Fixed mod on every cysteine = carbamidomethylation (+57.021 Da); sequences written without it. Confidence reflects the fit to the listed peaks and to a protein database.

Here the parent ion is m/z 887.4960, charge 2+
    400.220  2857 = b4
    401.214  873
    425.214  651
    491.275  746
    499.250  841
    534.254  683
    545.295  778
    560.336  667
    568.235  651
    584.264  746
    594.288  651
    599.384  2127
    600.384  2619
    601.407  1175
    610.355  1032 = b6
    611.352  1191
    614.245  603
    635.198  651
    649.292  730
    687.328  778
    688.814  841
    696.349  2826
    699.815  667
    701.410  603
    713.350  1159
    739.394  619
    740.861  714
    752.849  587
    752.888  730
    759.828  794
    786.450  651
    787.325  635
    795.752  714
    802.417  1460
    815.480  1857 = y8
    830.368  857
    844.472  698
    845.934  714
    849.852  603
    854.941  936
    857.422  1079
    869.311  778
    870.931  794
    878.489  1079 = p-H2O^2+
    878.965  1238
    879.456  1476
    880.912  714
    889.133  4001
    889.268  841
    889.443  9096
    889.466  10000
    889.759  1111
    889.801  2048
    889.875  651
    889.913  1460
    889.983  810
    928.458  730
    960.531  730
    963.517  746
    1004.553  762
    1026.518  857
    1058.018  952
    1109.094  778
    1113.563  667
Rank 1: AAKEPLSYVGINSVGLR, probability 0.60 / other, probability 0.40
Observed mass: 1772.977 Da

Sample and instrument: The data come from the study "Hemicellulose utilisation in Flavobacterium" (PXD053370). The origin of the sample is Flavobacterium sp. F52. Digestion of the proteins employed trypsin. Acquisition was done on Orbitrap Fusion.